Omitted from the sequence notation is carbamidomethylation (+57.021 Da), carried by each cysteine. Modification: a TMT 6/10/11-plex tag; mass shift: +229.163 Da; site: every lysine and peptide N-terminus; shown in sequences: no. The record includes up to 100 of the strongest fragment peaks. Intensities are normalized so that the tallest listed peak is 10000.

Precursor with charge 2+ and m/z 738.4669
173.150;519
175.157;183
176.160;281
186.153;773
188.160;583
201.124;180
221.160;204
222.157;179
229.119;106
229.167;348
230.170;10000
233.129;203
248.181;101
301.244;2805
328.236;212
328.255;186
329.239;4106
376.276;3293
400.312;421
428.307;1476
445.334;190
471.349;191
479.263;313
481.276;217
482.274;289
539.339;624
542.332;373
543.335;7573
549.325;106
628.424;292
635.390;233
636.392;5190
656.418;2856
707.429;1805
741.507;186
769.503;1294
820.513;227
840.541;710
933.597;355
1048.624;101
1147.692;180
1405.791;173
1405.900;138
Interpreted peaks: 201.12 is int DL-CO; 229.12 is int DL; 230.17 is tag ion; 301.24 is a1; 329.24 is b1; 376.28 is y1; 400.31 is a2; 428.31 is b2; 539.34 is y2; 543.34 is b3; 628.42 is a4; 636.39 is y3; 656.42 is b4; 707.43 is y4; 741.51 is a5; 769.50 is b5; 820.51 is y5; 840.54 is b6; 933.60 is y6; 1048.62 is y7; 1147.69 is y8
Proposed sequence: VVDLLAPYK
Estimated probability: 0.99
Next best: -
Modifications: only the fixed ones; Error: +1.9 ppm; Share of listed intensity explained: 88%; Source protein: ATP synthase subunit beta, chloroplastic (atpB, Q4G3C8); Position in protein: 138-146; Protein's organism: Emiliania huxleyi; Residues the ladder does not order: none

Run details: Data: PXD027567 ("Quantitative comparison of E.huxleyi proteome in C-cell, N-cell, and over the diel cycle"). organism=Emiliania huxleyi. The sample was digested using trypsin. Spectra were recorded on Q Exactive HF using HCD fragmentation.